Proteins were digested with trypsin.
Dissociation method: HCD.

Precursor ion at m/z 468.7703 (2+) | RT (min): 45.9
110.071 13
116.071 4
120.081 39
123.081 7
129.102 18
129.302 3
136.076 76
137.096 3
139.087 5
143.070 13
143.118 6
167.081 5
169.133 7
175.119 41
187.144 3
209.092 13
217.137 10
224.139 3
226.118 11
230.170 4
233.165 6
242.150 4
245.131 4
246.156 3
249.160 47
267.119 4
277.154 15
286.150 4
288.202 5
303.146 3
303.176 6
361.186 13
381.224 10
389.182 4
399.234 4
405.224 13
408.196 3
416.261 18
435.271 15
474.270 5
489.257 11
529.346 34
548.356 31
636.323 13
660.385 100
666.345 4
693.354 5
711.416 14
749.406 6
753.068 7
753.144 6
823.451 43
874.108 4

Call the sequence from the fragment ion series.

The precursor appears at m/z 468.7703 with charge 2+; its neutral mass is 935.526 Da.

We read the y series from the C-terminus, starting from water plus a proton (19.018):
y1 175.119: +156.101 = R
y2 303.176: +128.057 = Q
y3 416.261: +113.085 = L/I
y4 529.346: +113.085 = L/I
y5 660.385: +131.039 = M
y6 823.451: +163.066 = Y
Mass difference, last y ion to MH+: 113.08 = L/I

b series read N-terminus first; origin at a proton (1.007):
b2 277.154: +276.147 = a gap that may be L/I + Y (this step gives no order)
b3 408.196: +131.042 = M

The matched peptide is IYMLLQR, calculated mass 935.526 Da. The masses do not tell L from I, so that choice is not read from the ladders.

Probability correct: 0.99
Assignments: y1 = 175.119 | y2 = 303.176 | y3 = 416.261 | y4 = 529.346 | y5 = 660.385 | y6 = 823.451 | b2 = 277.154 | b3 = 408.196 | y2-NH3 = 286.150 | y3-NH3 = 399.234 | a2 = 249.160 | int(ML-CO) = 217.137 | int(LQ) = 242.150 | int(ML) = 245.131 | imm(Y) = 136.076